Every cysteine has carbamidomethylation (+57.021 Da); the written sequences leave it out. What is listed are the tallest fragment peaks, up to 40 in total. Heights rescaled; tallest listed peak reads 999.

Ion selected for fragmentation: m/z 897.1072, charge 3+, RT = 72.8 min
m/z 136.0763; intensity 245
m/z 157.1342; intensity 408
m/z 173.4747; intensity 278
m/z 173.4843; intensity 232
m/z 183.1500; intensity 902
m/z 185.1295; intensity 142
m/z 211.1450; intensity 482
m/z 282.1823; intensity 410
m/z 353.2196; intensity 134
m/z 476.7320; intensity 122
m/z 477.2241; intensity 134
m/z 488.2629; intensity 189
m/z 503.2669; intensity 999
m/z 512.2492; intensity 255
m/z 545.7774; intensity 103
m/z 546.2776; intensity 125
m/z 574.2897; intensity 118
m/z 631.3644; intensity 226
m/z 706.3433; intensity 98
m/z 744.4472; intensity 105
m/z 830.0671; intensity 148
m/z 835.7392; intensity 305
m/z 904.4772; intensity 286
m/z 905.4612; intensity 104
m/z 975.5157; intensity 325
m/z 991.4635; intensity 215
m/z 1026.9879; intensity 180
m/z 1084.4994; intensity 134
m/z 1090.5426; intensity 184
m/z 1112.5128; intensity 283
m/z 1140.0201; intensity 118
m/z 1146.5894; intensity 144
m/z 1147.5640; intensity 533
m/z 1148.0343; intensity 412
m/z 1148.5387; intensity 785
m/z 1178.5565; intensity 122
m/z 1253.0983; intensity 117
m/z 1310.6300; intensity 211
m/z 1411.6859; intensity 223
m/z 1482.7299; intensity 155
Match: AIPIAGNAGDQQAATYGN(deam)ACLKPGMAK (confident)
Mods: deamidation on N18
Elemental formula: C114H185N33O38S2
Calculated monoisotopic mass: 2688.3000 Da
Error: -0.1 ppm
Share of listed intensity explained: 82%
Backbone bonds with an ion: 16 of 26
From protein: Glycerol kinase (glpK, Q726H4)
Protein's organism: Nitratidesulfovibrio vulgaris
Ion assignments:
ion	m/z
Imm-Y	136.0763
a2	157.1342
internal IP-CO	183.1500
b2	185.1295
internal IP	211.1450
b3	282.1823
y9²⁺	488.2629
y5	503.2669
y10²⁺	545.7774
y10²⁺ M+1	546.2776
y11²⁺	574.2897
y6	631.3644
y13²⁺	706.3433
y7	744.4472
y25³⁺	835.7392
y8	904.4772
y9	975.5157
y19²⁺	991.4635
y20²⁺	1026.9879
y10	1090.5426
y22²⁺	1112.5128
y11	1147.5640
y23²⁺	1148.0343
y23²⁺ M+1	1148.5387
y25²⁺	1253.0983
y12	1310.6300
y13	1411.6859
y14	1482.7299

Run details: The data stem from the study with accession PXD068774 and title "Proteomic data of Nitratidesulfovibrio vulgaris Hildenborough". Taxonomy: Nitratidesulfovibrio vulgaris str. Hildenborough. Sample details: strain: Hildenborough DSM 644; material: whole cell pellet; treatment: no sulfamethoxazole; dose: 0 µM; medium: hydrogen, acetate, sulfate; time: day 31, late stationary phase; extract: tryptic digest of crude extract. Proteolysis was carried out with trypsin. Spectra were acquired by HCD fragmentation; the instrument was Orbitrap Fusion.